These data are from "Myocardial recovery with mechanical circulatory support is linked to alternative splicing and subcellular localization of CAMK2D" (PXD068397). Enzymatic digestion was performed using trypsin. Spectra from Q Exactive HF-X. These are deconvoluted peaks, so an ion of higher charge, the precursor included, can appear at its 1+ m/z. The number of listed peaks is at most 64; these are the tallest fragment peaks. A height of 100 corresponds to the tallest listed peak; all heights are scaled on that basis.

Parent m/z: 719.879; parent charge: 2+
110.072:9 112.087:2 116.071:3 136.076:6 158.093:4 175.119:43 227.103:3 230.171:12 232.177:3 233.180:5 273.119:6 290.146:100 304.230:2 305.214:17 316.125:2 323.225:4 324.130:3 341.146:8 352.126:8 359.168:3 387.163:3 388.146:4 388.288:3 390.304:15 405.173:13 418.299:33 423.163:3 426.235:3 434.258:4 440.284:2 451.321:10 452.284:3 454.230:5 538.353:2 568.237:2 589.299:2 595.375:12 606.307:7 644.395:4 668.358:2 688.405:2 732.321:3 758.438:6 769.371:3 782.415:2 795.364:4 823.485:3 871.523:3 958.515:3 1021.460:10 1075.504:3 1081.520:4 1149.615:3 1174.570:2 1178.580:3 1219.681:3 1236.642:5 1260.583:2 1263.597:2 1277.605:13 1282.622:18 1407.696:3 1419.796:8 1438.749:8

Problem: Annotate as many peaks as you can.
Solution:
112.09,imm(R-NH3)
136.08,imm(Y)
158.09,y1-NH3
175.12,y1
227.10,int(PE)
273.12,y2-NH3
290.15,y2
305.21,intact tag
341.15,int(PEN)
387.16,y3-H2O
388.15,y3-NH3
390.30,a1
405.17,y3
418.30,b1
454.23,int(PENL)
568.24,y4
644.40,b3
732.32,int(PENLYN(+0.98))
758.44,b4
795.36,y6
871.52,b5
1021.46,y8
1149.62,b7
1438.75,precursor

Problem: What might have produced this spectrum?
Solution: (+304.21)-LPENLYN(+0.98)DR (prob. 99%)

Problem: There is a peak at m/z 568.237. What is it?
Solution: The signal at m/z 568.237 corresponds to y4, namely the last 4 residues (YNDR), charge 1+.

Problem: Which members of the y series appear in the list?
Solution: y1, y2, y3, y4, y6 and y8.

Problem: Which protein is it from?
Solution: Cytochrome b-c1 complex subunit 7 (UQCRB, P14927), residues 51 to 59.